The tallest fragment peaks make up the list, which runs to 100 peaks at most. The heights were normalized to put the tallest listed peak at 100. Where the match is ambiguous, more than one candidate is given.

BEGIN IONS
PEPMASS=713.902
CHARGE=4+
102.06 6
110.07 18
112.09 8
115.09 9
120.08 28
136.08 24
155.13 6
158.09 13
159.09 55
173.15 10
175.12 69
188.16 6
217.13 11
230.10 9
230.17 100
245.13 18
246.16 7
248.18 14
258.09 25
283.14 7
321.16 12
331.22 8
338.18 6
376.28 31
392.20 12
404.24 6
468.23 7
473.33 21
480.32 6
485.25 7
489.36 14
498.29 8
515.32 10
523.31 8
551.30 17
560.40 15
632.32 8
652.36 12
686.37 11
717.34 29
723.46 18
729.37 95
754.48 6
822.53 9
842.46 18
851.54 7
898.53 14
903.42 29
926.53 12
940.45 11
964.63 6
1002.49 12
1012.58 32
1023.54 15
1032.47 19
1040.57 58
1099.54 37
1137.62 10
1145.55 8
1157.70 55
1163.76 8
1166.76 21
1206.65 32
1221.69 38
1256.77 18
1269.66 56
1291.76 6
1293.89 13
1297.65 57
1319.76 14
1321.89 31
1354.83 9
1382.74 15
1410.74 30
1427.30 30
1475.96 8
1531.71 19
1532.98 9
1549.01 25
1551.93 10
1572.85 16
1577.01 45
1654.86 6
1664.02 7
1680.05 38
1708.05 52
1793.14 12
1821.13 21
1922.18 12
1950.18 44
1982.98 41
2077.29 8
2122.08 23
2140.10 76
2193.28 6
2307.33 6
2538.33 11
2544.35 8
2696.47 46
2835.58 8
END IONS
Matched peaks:
| m/z | ion |
|---|---|
| 175.12 | y1 +R |
| 246.16 | y2 +A |
| 717.34 | y6 |
| 903.42 | y7 +W |
| 1032.47 | y8 +E |
| 1145.55 | y9 +I |
| 1531.71 | y13 |
| 331.22 | b1 +[TMT6plex]-T |
| 851.54 | b3 +YK[TMT6plex] |
| 964.63 | b4 +L |
| 1321.89 | b5 +K[TMT6plex] |
| 1475.96 | b7 +PG |
| 1577.01 | b8 +T |
| 1708.05 | b9 +M |
| 1821.13 | b10 +I |
| 1950.18 | b11 +E |
| 2193.28 | b13 +WG |
| 2307.33 | b14 +N |
| 158.09 | y1-NH3 |
| 1293.89 | a5 |
| 1549.01 | a8 |
| 1680.05 | a9 |
| 1793.14 | a10 |
| 1922.18 | a11 |
| 102.06 | imm E |
| 112.09 | imm R-NH3 |
| 136.08 | imm Y |
| 159.09 | imm W |
| 230.17 | whole tag |
Interpretation: [TMT6plex]-TYK[TMT6plex]LK[TMT6plex]PGTMIEWGNNWAR, probability 0.99
Formula: C123[13C]12H209N30[15N]3O32S
Matched intensity: 34%
Bonds covered: 14 of 17
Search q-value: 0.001
Protein match: Protein NipSnap homolog 1 (NIPSNAP1, Q9BPW8)
Species: Homo sapiens
Precursor neutral mass: 2851.579 Da

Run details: Species: Homo sapiens. Enzyme: trypsin. These spectra were measured on Q Exactive HF-X. Fragment peaks have been charge-reduced to 1+ wherever their charge could be determined.